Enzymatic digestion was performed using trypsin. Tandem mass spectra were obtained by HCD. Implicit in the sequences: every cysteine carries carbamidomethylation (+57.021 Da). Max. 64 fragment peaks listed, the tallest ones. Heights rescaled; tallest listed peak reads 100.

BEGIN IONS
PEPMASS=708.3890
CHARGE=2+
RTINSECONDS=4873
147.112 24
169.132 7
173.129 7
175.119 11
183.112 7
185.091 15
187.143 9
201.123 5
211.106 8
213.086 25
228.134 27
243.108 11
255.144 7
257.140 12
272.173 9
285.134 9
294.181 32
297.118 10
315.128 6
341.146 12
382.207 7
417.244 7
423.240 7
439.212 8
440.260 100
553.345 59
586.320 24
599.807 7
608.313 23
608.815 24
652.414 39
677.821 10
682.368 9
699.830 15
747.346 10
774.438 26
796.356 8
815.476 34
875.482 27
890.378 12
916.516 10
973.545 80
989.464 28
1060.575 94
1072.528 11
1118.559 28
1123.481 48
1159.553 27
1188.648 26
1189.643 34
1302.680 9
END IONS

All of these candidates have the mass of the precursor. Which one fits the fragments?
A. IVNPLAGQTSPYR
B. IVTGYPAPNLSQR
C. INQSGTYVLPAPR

Candidate C: INQSGTYVLPAPR.

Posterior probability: 99%
Peak assignments: 175.119 y(1) +R, 272.173 y(2) +P, 440.260 y(4) +PA, 553.345 y(5) +L, 652.414 y(6) +V, 815.476 y(7) +Y, 916.516 y(8) +T, 973.545 y(9) +G, 1060.575 y(10) +S, 1188.648 y(11) +Q, 1302.680 y(12) +N, 228.134 b(2) +IN, 255.144 y(2)-NH3, 423.240 y(4)-NH3, 211.106 b(2)-NH3, 243.108 internal NQ, 1189.643 y(11) iso1